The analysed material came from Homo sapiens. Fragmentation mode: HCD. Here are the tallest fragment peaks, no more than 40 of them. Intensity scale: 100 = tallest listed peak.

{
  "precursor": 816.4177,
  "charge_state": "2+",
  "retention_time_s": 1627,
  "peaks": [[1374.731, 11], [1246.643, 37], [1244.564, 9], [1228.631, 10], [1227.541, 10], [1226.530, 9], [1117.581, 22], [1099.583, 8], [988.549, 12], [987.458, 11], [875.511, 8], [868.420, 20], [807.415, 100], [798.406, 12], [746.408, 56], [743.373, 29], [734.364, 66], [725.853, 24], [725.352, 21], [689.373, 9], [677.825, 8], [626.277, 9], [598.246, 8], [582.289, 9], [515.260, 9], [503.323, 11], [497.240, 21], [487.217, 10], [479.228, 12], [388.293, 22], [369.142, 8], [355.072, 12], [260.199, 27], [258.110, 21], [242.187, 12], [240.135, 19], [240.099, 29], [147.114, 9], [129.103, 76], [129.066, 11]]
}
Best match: EQKEENKGGEDKLK (0.99)
Chemical formula: C67H114N20O27
Calculated mass: 1630.8162 Da
Precursor error: +2.8 ppm
Intensity explained: 77%
Organism: Homo sapiens
Fragment annotation: y1-H2O at 129.103, y1 at 147.114, b2-H2O at 240.099, y2-H2O at 242.187, b2 at 258.110, y2 at 260.199, y3 at 388.293, b4-H2O at 497.240, y4 at 503.323, b5-H2O at 626.277, b12-H2O++ at 677.825, b13-H2O++ at 734.364, b13++ at 743.373, y7 at 746.408, p-H2O++ at 807.415, b7-H2O at 868.420, y9 at 988.549, y10-H2O at 1099.583, y10 at 1117.581, b11-H2O at 1226.530, b11-H2O 13C at 1227.541, y11-H2O at 1228.631, y11 at 1246.643, y12 at 1374.731